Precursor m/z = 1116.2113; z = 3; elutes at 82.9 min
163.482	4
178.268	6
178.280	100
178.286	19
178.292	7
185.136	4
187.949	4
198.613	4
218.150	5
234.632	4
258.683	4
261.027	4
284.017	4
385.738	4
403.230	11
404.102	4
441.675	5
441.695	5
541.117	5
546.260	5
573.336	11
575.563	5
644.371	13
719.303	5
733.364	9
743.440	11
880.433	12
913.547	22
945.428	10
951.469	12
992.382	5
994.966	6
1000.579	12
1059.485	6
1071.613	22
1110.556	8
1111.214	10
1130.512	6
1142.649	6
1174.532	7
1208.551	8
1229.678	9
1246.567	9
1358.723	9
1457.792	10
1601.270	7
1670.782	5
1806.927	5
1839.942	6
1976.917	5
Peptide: NRSDLFFAGQM[Oxidation]TGVEGYVESAASGLVAGINAAK
Est. probability: 90%
Mods: oxidation on M11 | Elemental formula: C145H228N40O49S | Matched intensity: 44% | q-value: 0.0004 | Protein's organism: Bacillus subtilis | Neutral mass: 3345.612 Da | Residues the ladder does not order: N1-F6, G9-V14, E15-Y17, G24-L25, G28-I29, N30-A31, A32-K33
Fragment ions:
y2 218.150
y4 403.230
y6 573.336
y7 644.371
y8 743.440
y10 913.547
y11 1000.579
y12 1071.613
y13 1142.649
y14 1229.678
y15 1358.723
y16 1457.792
y19 1806.927
b6 733.364
b7 880.433
b8 951.469
b17^2 945.428
b18^2 994.966
b19^2 1059.485
b23-18^2 1208.551

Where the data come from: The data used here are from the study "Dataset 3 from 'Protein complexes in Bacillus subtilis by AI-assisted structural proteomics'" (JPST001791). The sample was taken from Bacillus subtilis subsp. subtilis str. 168. Conditions of this sample: strain: 168; material: cells, soluble proteome; treatment: in-cell crosslinking with DSSO; extract: crosslinked peptides enriched by cation exchange and size exclusion chromatography. Protease: trypsin. Run on Orbitrap Fusion Lumos.